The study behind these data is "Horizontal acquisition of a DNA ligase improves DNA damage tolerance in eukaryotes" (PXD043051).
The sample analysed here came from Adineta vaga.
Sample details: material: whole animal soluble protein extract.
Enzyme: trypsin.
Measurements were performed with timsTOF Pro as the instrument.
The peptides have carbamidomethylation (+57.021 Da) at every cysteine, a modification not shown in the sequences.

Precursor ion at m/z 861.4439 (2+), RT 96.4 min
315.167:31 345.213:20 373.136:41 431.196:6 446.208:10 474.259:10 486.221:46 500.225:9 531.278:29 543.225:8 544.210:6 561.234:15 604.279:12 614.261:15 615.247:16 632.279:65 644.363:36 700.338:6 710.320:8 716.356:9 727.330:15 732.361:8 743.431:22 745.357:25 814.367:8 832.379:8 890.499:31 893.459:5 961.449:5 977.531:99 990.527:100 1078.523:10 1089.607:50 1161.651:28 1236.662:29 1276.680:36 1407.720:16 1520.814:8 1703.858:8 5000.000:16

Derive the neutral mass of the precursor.
With 1.00728 as the proton mass, (m/z − 1.00728) × 2 = 1720.873 Da.

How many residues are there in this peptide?
Its length is 16 residues.

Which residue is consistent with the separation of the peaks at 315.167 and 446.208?
A gap of 131.041 fits methionine (M), residue mass 131.040.

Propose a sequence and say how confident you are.
SNLMDAISFVLGEPTK
P(correct): 99%

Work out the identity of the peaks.
345.213 (y3+); 474.259 (y4+); 531.278 (y5+); 644.363 (y6+); 743.431 (y7+); 890.499 (y8+); 977.531 (y9+); 1161.651 (y11+); 1276.680 (y12+); 1407.720 (y13+); 1520.814 (y14+); 315.167 (b3+); 446.208 (b4+); 561.234 (b5+); 745.357 (b7+); 1078.523 (b10+); 543.225 (b5-H2O+); 544.210 (b5-NH3+); 614.261 (b6-H2O+); 615.247 (b6-NH3+); 961.449 (b9-H2O+); 431.196 (internal LMDA)